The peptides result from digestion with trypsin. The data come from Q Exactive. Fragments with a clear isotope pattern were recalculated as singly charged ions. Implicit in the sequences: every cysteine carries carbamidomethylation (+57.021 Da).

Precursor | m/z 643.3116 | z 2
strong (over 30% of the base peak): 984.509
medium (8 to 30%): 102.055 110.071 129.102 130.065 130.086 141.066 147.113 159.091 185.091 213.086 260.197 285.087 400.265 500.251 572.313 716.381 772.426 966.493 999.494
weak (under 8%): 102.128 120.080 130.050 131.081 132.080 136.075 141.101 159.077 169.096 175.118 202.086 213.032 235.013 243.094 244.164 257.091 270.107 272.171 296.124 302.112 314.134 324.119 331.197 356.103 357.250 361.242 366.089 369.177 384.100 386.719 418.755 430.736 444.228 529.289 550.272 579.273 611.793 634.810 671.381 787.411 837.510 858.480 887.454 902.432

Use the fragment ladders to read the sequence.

The uncharged mass of the precursor at m/z 643.3116 (2+) is 1284.609 Da.

y series read C-terminus first; origin at water plus a proton (19.018):
y1 175.118: +156.100 = R
y2 272.171: +97.053 = P
y3 400.265: +128.094 = K
y5 572.313: +172.048 = a gap (could be D + G, in either order)
y6 671.381: +99.068 = V
y7 772.426: +101.045 = T
y8 887.454: +115.028 = D
y9 984.509: +97.055 = P
MH+ exceeds the last y ion by 301.11, corresponding to a gap (could be D + W, in either order)

Putting the steps together: {301.11}PDTV{172.048}KPR. This is not a full sequence.

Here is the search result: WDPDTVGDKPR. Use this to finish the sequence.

301.11 = WD (calculated 301.106)
172.048 = GD (calculated 172.048)
Whole peptide: calculated 1284.610 Da, measured 1284.609.

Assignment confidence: very high
Annotation: 984.509 (y9), 572.313 (y5), 772.426 (y7), 400.265 (y3), 966.493 (y9-H2O), 159.091 (imm W), 314.134 (internal PDT), 671.381 (y6), 887.454 (y8), 302.112 (b2), 175.118 (y1), 386.719 (y7++), 296.124 (internal PDT-H2O), 444.228 (y8++), 550.272 (y10++), 272.171 (y2)